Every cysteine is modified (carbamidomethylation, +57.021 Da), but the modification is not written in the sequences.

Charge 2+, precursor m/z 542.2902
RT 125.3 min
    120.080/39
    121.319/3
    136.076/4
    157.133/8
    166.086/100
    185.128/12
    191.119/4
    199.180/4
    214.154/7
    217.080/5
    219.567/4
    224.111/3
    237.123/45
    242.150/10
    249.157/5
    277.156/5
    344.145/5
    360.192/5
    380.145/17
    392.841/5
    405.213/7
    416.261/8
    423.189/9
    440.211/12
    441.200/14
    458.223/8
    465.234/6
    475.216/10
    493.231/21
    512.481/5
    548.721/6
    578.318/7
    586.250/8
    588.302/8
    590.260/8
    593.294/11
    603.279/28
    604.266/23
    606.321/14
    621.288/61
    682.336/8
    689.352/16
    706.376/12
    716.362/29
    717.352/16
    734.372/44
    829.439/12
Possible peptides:
1. QLSEYILAF, 99%
Chemical formula: C52H78N10O15; Error: +1.0 ppm; Matched intensity: 78%; Backbone bonds with an ion: 6 of 8; Measured neutral mass: 1082.566 Da; Order taken from the database: Q1-L2, S3-E4
Ions assigned:
166.086	y1
621.288	b5
237.123	y2
734.372	b6
120.080	immonium F
716.362	b6-H2O
603.279	b5-H2O
604.266	b5-NH3
493.231	int LSEY
380.145	int SEY
717.352	b6-NH3
441.200	b4-NH3
185.128	int LA
440.211	b4-H2O
829.439	b7-H2O
706.376	a6
593.294	a5
242.150	b2
157.133	int LA-CO
458.223	b4
214.154	a2
249.157	int YI-CO
217.080	int SE
277.156	int YI
136.076	immonium Y

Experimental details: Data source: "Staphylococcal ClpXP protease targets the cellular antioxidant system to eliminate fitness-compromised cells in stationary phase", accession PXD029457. The sample was prepared from Staphylococcus aureus. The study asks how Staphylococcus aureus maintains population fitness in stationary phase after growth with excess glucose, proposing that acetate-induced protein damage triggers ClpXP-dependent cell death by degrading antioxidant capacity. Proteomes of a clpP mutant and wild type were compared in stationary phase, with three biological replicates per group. Digestion was done with trypsin. Spectrometer: Orbitrap Fusion Lumos.